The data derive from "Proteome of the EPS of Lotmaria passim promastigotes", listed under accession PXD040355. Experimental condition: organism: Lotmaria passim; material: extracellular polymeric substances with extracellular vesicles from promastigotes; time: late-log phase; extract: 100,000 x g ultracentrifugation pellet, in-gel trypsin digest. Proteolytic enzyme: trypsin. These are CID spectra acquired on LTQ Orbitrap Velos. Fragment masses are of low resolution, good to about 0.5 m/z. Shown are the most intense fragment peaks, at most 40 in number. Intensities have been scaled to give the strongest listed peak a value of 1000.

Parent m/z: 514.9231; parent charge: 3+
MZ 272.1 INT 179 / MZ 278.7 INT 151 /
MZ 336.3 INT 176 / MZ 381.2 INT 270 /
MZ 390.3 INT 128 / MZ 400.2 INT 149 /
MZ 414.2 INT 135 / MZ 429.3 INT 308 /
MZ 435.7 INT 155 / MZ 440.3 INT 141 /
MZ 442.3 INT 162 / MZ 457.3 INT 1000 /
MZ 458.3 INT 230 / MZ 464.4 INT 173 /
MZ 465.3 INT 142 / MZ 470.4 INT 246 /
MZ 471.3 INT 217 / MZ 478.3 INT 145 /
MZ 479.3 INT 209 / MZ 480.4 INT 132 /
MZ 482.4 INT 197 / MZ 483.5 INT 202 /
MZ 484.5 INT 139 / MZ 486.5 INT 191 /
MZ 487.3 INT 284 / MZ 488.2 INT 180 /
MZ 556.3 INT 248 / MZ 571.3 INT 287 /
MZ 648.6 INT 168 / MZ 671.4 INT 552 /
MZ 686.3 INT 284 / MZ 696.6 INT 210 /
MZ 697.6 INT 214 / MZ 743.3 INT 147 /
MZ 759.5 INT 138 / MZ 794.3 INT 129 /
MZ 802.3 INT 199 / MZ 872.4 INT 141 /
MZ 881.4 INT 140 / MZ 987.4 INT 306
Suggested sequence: RGDIEDGEDVGKPR
Chance of being right: 0.99
PTMs: none
Chemical formula: C62H103N21O25
Calculated mass: 1541.7434 Da
Measured neutral mass: 1541.747 Da
Specificity: one end was not made by the enzyme
Marked peaks: y4 = 457.3 | y6 = 671.4 | y8 2+ = 429.3 | b9 = 987.4 | b5 = 571.3 | b6 = 686.3 | y5 = 556.3 | y4 M+1 = 458.3 | y2 = 272.1 | y6 2+ = 336.3 | b4 = 442.3 | y5 2+ = 278.7 | y3 = 400.2 | b7 = 743.3 | b8 = 872.4 | a4 = 414.2